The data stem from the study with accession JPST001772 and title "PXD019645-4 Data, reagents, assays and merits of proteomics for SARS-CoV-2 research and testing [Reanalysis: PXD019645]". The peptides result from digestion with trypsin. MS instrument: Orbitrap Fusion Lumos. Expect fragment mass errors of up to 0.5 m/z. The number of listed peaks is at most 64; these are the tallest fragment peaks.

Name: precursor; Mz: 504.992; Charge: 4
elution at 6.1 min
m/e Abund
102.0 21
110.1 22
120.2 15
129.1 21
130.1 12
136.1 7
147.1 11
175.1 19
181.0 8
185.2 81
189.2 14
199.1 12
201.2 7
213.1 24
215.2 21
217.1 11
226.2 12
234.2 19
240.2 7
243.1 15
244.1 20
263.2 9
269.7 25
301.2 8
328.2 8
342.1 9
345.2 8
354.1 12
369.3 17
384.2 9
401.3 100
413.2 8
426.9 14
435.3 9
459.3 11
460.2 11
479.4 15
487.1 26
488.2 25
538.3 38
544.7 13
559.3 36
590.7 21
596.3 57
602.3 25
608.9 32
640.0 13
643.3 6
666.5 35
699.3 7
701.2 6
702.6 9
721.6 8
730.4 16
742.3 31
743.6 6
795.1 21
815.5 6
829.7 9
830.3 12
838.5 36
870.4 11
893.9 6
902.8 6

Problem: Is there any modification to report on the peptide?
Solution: None.

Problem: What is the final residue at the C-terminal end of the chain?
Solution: R, that is, arginine.

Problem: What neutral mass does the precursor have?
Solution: M = (m/z − 1.00728) × 4 = 2015.939 Da.

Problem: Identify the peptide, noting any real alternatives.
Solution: VLESEQDKMSQGFHPER (prob. 99%)

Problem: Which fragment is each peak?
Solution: 401.3 (y(3)), 185.2 (a(2)), 538.3 (y(4)), 838.5 (y(14)^2), 559.3 (y(14)^3), 666.5 (y(11)^2), 608.9 (y(10)^2), 742.3 (y(6)), 269.7 (y(4)^2), 213.1 (b(2)), 110.1 (imm. H), 795.1 (y(13)^2), 175.1 (y(1)), 730.4 (y(12)^2), 479.4 (y(8)^2), 120.2 (imm. F), 544.7 (y(9)^2), 870.4 (y(7)), 384.2 (y(3)-NH3), 201.2 (y(3)^2), 893.9 (y(15)-H2O^2), 902.8 (y(15)^2)

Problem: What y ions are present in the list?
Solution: y1, y3, y4, y6, y7, y8, y9, y10, y11, y12, y13, y14 and y15.

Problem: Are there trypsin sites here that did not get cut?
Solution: 1, located after K8.

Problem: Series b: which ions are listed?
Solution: b2.

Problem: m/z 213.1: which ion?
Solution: mz=213.1; ion=b(2); description=the first 2 residues (VL), charge 1+